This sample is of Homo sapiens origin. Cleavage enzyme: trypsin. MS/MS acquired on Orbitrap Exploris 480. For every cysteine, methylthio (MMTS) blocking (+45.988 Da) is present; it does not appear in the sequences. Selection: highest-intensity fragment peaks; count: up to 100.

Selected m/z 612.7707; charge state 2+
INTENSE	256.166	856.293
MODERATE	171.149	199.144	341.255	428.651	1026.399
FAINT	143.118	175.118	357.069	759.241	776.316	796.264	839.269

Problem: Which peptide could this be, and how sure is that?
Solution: VVGIPGCQTCR
Confidence in the match: firm

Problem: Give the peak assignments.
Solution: 171.149 (a2+) | 175.118 (y1+) | 199.144 (b2+) | 256.166 (b3+) | 428.651 (y7++) | 759.241 (y6+) | 839.269 (y7-NH3+) | 856.293 (y7+) | 1026.399 (y9+)

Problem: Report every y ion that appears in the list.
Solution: y1, y6, y7 and y9.